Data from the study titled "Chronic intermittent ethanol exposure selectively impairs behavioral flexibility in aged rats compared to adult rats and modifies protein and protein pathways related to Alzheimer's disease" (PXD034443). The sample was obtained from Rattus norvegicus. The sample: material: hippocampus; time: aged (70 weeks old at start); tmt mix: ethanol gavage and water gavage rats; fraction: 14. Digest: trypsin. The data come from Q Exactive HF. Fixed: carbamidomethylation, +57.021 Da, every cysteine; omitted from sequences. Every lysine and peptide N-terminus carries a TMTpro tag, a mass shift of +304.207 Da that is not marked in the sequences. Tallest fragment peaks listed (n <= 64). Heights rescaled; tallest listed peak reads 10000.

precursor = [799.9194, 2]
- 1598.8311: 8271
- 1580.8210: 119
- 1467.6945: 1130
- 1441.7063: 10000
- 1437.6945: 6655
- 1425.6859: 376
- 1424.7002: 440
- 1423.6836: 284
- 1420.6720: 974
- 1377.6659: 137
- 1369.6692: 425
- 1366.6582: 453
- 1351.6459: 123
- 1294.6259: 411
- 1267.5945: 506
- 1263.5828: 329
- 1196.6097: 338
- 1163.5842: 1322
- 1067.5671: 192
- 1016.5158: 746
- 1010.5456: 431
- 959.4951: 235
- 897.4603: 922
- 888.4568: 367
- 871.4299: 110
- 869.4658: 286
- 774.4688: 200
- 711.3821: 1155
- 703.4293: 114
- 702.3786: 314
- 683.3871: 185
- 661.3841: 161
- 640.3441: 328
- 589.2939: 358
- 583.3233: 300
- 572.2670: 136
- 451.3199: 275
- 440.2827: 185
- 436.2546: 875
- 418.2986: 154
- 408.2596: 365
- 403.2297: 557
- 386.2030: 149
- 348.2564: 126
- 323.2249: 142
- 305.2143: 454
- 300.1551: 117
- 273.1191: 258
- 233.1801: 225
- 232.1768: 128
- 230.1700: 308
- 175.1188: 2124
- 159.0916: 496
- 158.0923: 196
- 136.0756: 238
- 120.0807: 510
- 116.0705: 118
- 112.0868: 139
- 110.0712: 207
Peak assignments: 112.0868 imm(R-NH3), 120.0807 imm(F), 158.0923 y1-NH3, 159.0916 imm(W), 175.1188 y1, 273.1191 y2-NH3, 300.1551 int(LGE), 305.2143 cleaved tag, 386.2030 y3-NH3, 403.2297 y3, 408.2596 a1, 436.2546 b1, 572.2670 y5-NH3, 583.3233 b2, 589.2939 y5, 640.3441 b3, 683.3871 a4, 702.3786 y6, 711.3821 b4, 869.4658 a5, 871.4299 y7-NH3, 888.4568 y7, 897.4603 b5, 959.4951 y8, 1010.5456 b6, 1016.5158 y9, 1067.5671 b7, 1163.5842 y10, 1196.6097 b8, 1598.8311 prec
Interpretation: MFGAWLGELDR
Posterior probability: 99%
Calculated monoisotopic mass: 1597.8247 Da
Error: -0.3 ppm
Cleavages seen: 9 of 10
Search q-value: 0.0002
From protein: Ras association (RalGDS/AF-6) and pleckstrin homology domains 1 (Raph1, A0A8I6A272)
Protein positions: 27-37
Neutral mass: 1597.824 Da
Order not shown by the fragments: L9-D10